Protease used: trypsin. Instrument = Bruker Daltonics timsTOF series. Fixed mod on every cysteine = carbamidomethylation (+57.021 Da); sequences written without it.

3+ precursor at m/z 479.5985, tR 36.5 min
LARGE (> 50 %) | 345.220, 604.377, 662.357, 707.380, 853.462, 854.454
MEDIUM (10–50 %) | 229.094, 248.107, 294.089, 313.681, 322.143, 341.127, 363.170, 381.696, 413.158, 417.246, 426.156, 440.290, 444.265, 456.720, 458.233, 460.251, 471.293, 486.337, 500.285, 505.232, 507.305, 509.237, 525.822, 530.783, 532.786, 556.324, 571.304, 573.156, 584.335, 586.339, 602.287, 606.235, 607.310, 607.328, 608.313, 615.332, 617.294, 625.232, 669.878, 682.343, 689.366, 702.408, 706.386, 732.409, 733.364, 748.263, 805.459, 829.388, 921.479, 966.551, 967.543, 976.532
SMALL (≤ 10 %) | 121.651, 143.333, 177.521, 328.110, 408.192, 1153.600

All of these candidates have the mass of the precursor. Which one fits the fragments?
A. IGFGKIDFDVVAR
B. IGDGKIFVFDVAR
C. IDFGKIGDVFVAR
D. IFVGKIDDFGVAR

Answer: B
Totals of matched b and y ions: 3 for A, 8 for B, 3 for C and 3 for D.

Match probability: 99%
Peak annotations:
mz,ion
345.220,y(3)+
460.251,y(4)+
584.335,b(6)+
607.328,y(5)+
662.357,y(12)++
689.366,y(6)-NH3+
706.386,y(6)+
853.462,y(7)+
966.551,y(8)+